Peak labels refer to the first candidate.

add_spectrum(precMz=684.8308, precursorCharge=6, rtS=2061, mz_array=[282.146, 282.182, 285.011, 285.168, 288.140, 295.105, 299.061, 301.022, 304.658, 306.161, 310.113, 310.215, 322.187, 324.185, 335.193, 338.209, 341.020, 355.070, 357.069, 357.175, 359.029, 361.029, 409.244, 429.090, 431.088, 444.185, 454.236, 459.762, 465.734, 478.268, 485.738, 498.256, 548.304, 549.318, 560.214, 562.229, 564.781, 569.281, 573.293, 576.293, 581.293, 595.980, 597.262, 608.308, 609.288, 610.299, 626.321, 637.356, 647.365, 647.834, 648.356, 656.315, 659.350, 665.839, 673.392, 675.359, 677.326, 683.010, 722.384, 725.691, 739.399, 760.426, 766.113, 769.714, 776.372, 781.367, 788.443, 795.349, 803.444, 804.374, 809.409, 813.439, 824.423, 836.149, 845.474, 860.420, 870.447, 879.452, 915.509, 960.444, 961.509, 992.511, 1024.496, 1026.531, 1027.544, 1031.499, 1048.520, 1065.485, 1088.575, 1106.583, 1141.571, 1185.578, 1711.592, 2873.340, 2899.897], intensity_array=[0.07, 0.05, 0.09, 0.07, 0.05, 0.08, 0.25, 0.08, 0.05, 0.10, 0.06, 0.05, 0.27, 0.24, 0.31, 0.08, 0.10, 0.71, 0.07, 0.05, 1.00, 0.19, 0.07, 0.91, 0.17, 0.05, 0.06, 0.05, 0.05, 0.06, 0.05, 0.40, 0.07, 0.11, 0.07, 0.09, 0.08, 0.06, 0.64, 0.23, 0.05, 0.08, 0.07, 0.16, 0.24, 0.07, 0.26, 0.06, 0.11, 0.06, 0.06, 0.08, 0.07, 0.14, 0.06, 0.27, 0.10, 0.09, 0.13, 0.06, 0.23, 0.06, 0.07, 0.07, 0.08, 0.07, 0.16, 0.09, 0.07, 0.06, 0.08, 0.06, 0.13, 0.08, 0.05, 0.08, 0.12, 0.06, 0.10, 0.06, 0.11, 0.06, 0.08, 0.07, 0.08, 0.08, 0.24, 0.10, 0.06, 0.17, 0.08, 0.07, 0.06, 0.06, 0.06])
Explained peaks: 335.193 y3+, 498.256 y4+, 626.321 y5+, 739.399 y6+, 870.447 y7+, 1026.531 y9+, 1141.571 y10+, 285.168 b3+, 576.293 b5+, 675.359 b6+, 788.443 b7+, 1106.583 b10+, 665.839 b12++, 722.384 b13++, 824.423 b15++, 683.010 b18+++, 608.308 y5-H2O+, 609.288 y5-NH3+, 304.658 y5-H2O++, 1088.575 b10-H2O+, 647.365 a6+, 288.140 internal-GVM, 310.113 internal-HDG
Matches:
* AGRQYVIFGNHSLFGHFDWANTGYSHDGVMLQYSTK: highly likely
Mods: none
Formula: C187H263N51O53S
Bond coverage: 16 of 35
Protein: Alginate export domain-containing protein (NITMOv2_4425, A0A0K2GIM6)
Residues: 217-252

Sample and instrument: The origin of the sample is Nitrospira moscoviensis. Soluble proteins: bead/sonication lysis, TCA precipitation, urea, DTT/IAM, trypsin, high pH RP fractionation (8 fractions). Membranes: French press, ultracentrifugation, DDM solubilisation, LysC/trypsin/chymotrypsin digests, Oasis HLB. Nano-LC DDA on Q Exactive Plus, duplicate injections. The digesting enzyme was trypsin.